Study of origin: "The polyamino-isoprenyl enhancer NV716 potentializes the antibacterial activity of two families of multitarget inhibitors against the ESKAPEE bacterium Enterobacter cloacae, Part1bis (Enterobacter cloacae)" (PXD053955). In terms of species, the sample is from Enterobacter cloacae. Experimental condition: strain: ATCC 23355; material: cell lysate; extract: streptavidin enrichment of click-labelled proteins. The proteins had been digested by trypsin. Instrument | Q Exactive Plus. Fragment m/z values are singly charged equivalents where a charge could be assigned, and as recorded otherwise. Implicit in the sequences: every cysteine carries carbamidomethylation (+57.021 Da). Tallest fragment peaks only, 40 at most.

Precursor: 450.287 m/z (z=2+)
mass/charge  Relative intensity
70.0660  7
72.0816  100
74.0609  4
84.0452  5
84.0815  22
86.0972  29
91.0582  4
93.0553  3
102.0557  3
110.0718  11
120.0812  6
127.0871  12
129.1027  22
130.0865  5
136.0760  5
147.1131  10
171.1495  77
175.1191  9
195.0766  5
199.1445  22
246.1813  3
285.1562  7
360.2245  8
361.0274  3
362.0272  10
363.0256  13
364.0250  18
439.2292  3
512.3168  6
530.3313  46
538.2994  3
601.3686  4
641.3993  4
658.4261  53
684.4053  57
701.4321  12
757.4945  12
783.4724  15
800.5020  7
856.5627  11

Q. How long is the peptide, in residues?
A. The peptide has 8 residues.

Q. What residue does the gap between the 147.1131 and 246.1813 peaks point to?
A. Taking the difference yields 99.0682, in agreement with valine (V), residue mass 99.0684.

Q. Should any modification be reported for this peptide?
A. Reportable modification: yes; carbamylation on K3.

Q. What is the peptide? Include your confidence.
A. VVK(carb)GINVK - 0.90

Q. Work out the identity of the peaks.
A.
| m/z | ion |
|---|---|
| 72.0816 | Imm-V |
| 84.0815 | Imm-K-17 |
| 86.0972 | Imm-L/I |
| 129.1027 | y1-18 |
| 130.0865 | y1-17 |
| 147.1131 | y1 |
| 171.1495 | a2 |
| 199.1445 | b2 |
| 246.1813 | y2 |
| 285.1562 | int. GIN |
| 360.2245 | y3 |
| 530.3313 | y5 |
| 684.4053 | y6-17 |
| 701.4321 | y6 |
| 783.4724 | y7-17 |
| 800.5020 | y7 |